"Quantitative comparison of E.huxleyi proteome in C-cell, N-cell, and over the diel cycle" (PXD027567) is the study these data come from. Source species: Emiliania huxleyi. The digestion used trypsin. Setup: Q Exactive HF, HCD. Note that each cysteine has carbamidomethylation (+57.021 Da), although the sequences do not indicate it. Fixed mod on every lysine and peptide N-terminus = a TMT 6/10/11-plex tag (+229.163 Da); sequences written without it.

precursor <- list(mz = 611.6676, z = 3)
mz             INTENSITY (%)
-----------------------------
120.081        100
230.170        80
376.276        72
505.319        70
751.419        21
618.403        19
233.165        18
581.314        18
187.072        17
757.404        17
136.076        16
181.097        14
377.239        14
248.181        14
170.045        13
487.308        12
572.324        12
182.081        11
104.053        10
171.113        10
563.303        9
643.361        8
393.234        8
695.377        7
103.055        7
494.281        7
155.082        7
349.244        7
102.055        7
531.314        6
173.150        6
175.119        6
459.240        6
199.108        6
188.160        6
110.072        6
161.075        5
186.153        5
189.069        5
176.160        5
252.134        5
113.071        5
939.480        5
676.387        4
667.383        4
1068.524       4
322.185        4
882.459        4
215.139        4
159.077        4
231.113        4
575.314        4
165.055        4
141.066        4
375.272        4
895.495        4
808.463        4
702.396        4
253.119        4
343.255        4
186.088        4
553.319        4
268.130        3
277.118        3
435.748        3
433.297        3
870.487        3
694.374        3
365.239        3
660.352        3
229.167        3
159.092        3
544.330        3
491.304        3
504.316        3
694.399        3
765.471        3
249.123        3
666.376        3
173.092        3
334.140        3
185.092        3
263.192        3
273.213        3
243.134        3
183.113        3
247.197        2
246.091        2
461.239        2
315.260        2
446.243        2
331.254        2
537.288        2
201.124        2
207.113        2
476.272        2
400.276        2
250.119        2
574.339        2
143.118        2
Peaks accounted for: 102.055 (immonium E); 104.053 (immonium M); 120.081 (immonium F); 136.076 (immonium Y); 143.118 (internal-IG-CO); 159.077 (internal-GE-CO); 161.075 (internal-GM-CO); 171.113 (internal-IG); 183.113 (internal-SI-H2O); 187.072 (internal-GE); 189.069 (internal-GM); 201.124 (internal-SI); 215.139 (internal-IE-CO); 230.170 (cleaved tag); 243.134 (internal-IE); 246.091 (internal-GMG); 249.123 (internal-EF-CO); 277.118 (internal-EF); 334.140 (internal-GEF); 365.239 (a1); 376.276 (y1); 393.234 (b1); 476.272 (y6(2+)); 487.308 (y2-H2O); 494.281 (b2); 505.319 (y2); 553.319 (a3); 563.303 (b3-H2O); 581.314 (b3); 618.403 (y3); 676.387 (b4-H2O); 694.399 (b4); 751.419 (b5); 765.471 (y4); 882.459 (b6); 939.480 (b7); 1068.524 (b8)
Matches: {"YTSIGMGEFIEK": "very high"}
Calculated monoisotopic mass: 1831.9796 Da
Precursor error: +0.8 ppm
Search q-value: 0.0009
Protein's organism: Emiliania huxleyi
Neutral mass: 1831.981 Da
Residues whose order the peaks leave open: none